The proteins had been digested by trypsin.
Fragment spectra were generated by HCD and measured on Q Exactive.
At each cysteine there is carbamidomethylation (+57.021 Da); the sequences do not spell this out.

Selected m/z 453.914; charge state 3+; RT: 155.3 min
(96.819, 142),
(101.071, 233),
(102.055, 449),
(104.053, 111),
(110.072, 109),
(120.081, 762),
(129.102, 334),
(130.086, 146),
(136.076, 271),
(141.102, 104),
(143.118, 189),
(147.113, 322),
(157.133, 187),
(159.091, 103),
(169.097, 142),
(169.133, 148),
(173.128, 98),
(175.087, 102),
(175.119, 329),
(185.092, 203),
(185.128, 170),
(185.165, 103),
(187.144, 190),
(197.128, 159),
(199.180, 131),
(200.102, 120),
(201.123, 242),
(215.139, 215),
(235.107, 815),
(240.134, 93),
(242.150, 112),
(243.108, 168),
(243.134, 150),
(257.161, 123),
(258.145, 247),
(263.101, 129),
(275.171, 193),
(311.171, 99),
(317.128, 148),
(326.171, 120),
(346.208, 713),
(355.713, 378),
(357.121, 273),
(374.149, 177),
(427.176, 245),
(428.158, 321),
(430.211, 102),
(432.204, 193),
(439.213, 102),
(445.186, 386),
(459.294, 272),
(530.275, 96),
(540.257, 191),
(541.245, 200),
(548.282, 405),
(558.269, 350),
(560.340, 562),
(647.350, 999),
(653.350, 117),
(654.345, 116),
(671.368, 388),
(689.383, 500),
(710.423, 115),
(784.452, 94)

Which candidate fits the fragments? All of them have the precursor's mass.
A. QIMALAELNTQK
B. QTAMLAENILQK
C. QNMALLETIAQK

Answer: C

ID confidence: secure
Ions assigned: y1 = 147.11; y2 = 275.17; y3 = 346.21; y4 = 459.29; y5 = 560.34; y6 = 689.38; b2 = 243.11; b3 = 374.15; b4 = 445.19; b5 = 558.27; y1-18 = 129.10; y1-17 = 130.09; y2-18 = 257.16; y2-17 = 258.15; y6-18 = 671.37; y7-18 = 784.45; b3-17 = 357.12; b4-18 = 427.18; b4-17 = 428.16; b5-18 = 540.26; b5-17 = 541.25; b6-18 = 653.35; a1 = 101.07; a5 = 530.28; int(AL-28) = 157.13; int(AL) = 185.13; int(TI-28) = 187.14; int(TI-18) = 197.13; int(AQ) = 200.10; int(TI) = 215.14; int(LE) = 243.13; int(NMA) = 317.13; int(NMAL) = 430.21; Imm-E = 102.06; Imm-M = 104.05